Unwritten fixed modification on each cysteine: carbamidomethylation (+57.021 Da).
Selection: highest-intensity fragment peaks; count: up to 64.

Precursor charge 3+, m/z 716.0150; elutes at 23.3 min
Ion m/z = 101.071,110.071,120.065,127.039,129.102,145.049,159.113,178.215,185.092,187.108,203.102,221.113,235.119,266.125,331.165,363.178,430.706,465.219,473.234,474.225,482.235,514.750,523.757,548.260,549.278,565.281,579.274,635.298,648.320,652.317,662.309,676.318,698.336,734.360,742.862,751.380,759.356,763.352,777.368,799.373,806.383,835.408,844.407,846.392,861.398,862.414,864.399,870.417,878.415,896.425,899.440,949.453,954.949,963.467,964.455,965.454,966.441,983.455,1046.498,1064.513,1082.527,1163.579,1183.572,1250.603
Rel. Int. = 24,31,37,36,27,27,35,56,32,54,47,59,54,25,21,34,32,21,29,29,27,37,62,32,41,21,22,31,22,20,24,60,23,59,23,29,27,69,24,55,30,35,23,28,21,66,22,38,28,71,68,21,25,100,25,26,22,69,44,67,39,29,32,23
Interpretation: VSPHQGQQTTVSPHQGQQTT
Reliability: 99%
Other possibilities: nothing close
Chemical formula: C88H140N30O33
Monoisotopic mass: 2145.0199 Da
Error: +1.5 ppm
Matched intensity: 69%
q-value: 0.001
Observed mass: 2145.023 Da
Order taken from the database: V1-S2, P3-Q5, G6-Q7, Q15-G16
Peak assignments:
Imm-Q	101.07
Imm-H	110.07
y1	120.07
a2	159.11
SP internal	185.09
b2	187.11
y2-H2O	203.10
y2	221.11
PH internal	235.12
HQ internal	266.13
y3-H2O	331.17
PHQ internal	363.18
b9-H2O++	473.23
b9++	482.24
b10-H2O++	523.76
PHQGQ internal	548.26
b5	549.28
y6	662.31
PHQGQQ internal	676.32
y13-NH3++	698.34
b7	734.36
b14++	742.86
y7	799.37
b16++	835.41
b8-H2O	844.41
b8	862.41
y8-H2O	878.42
y8	896.43
b17++	899.44
b18-NH3++	954.95
b9	963.47
y9-H2O	965.45
y9	983.46
b10-H2O	1046.50
b10	1064.51
y10	1082.53
b11	1163.58
y11	1183.57
b12	1250.60

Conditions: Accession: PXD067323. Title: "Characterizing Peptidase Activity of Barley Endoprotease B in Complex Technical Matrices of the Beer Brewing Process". Species in the dataset: Hordeum vulgare subsp. vulgare and Komagataella phaffii. Barley, malt, wort and beer extracts buffer-exchanged (10 kDa), incubated with r-HvEPB or water (42 °C, 24 h), heat-inactivated; <10 kDa peptidome permeate collected, dried; LC-MS/MS on Orbitrap Fusion Lumos. These are peptides measured without any protease digest. MS instrument: Orbitrap Fusion Lumos | fragmentation: HCD.